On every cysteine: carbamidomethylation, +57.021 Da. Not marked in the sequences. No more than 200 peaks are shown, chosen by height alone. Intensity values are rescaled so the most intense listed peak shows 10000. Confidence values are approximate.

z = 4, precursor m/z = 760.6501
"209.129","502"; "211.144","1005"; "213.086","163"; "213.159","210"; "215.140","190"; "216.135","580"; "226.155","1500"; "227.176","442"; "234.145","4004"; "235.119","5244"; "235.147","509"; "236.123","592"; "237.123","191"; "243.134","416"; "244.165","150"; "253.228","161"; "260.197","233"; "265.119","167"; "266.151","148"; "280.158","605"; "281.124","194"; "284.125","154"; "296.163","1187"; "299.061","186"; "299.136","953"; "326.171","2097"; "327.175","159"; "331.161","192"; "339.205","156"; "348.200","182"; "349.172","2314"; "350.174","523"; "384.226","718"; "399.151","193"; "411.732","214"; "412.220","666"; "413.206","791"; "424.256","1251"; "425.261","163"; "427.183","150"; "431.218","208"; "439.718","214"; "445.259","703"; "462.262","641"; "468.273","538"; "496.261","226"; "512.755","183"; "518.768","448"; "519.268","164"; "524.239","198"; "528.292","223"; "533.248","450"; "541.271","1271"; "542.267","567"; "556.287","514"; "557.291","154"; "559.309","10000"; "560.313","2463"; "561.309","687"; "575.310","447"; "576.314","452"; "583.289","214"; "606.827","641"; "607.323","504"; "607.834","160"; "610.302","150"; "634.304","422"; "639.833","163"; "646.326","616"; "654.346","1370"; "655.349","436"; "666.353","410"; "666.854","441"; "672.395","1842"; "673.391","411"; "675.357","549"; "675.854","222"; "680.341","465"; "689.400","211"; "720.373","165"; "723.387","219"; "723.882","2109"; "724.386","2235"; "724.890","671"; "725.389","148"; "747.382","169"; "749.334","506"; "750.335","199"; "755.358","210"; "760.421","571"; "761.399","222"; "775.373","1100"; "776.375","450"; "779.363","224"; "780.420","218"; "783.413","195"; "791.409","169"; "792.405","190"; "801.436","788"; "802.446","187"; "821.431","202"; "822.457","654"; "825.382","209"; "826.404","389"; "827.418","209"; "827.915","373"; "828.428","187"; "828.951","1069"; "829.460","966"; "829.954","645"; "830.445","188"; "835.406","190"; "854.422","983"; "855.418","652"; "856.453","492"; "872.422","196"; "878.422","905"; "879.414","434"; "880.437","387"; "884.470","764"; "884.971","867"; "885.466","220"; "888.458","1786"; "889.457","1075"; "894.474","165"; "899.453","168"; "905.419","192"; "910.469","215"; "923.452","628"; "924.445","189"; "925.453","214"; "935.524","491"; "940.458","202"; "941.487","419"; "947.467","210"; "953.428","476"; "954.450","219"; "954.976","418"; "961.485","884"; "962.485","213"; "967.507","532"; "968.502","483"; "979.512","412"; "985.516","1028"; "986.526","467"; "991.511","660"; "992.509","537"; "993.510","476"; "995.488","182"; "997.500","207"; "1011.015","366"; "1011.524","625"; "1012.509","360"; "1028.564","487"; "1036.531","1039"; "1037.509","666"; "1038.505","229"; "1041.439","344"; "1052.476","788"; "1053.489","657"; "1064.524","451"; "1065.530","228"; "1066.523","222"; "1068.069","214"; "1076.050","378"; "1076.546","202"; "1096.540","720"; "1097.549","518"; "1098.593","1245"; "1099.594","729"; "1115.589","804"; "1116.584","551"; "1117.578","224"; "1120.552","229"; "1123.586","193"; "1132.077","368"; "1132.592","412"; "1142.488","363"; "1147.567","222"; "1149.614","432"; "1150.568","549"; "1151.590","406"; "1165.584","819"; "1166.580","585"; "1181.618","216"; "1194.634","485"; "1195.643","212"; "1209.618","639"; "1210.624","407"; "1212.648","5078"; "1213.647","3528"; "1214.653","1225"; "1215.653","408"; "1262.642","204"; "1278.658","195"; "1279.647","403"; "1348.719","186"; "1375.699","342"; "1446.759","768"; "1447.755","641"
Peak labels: -
Top candidate: no reliable match
Precursor neutral mass: 3038.571 Da

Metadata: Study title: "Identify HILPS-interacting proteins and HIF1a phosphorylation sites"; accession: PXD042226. The biological source of the sample is Homo sapiens. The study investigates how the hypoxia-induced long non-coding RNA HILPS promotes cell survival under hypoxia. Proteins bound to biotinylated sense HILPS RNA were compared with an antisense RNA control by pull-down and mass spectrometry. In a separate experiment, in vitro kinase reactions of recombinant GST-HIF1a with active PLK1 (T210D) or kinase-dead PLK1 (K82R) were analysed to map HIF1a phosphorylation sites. Sample conditions: material: in vitro kinase reaction (recombinant GST-HIF1a); treatment: kinase: PLK1 K82R (kinase-dead control). The digest was prepared with trypsin. Fragmentation: HCD; instrument: Q Exactive.